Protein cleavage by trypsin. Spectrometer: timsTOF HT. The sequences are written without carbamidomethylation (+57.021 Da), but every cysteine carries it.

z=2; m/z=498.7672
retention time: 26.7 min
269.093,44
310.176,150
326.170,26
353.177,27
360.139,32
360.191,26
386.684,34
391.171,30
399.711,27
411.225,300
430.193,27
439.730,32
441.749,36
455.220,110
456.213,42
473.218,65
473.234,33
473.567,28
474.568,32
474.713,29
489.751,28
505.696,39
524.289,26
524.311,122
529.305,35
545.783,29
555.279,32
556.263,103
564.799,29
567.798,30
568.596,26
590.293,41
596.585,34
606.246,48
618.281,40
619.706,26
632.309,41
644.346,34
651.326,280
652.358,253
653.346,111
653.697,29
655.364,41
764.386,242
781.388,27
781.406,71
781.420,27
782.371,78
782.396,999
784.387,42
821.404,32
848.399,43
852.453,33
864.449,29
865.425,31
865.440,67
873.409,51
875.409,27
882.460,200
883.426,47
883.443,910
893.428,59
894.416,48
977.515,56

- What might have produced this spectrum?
  LTEQ[+0.9840]ITYK
Match confidence: 0.99
Also possible: none in contention

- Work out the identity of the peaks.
  310.18 is y2, 326.17 is b3-H2O, 360.14 is int(TEQ[+0.9840]), 411.23 is y3, 455.22 is b4-H2O, 524.31 is y4, 653.35 is y5, 764.39 is y6-H2O, 782.40 is y6, 865.43 is y7-H2O, 883.44 is y7

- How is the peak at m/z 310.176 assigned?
  The signal at m/z 310.176 is annotated y2: the last 2 residues (YK), charge 1+.

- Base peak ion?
  The signal at m/z 782.396 is annotated y6: the last 6 residues (EQITYK), charge 1+.

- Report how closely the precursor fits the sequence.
  theoretical_mz=498.7660; error=+2.3 ppm.

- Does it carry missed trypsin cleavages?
  None.